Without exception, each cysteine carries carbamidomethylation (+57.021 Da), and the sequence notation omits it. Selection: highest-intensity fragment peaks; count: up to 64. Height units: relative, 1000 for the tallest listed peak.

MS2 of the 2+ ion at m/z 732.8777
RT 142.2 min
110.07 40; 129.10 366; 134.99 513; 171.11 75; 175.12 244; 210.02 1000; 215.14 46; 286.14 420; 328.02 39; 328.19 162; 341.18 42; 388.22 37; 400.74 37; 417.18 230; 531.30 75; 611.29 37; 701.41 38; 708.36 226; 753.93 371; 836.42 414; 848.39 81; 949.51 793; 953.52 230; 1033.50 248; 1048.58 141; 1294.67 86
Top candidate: VADMVIQAEYVAR 0.99
Formula: C64H105N17O20S | Mass error: -2.3 ppm | Share of listed intensity explained: 42% | Protein: N(4)-bis(aminopropyl)spermidine synthase C-terminal domain-containing protein (PP_5395, Q88BY9) | Location: 35-47 | Measured neutral mass: 1463.741 Da
Explained peaks: 171.11 [b2]; 175.12 [y1]; 286.14 [b3]; 417.18 [b4]; 708.36 [y6]; 836.42 [y7]; 949.51 [y8]; 1048.58 [y9]

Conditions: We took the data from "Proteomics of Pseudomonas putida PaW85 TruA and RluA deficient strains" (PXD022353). The sample was taken from Pseudomonas putida KT2440. The sample: strain: PaW85 (KT2440 isogenic); material: whole cells; genotype: wild type; medium: M9 glucose + casamino acids; time: mid-log phase. Proteins were proteolysed with trypsin. Run on LTQ Orbitrap XL.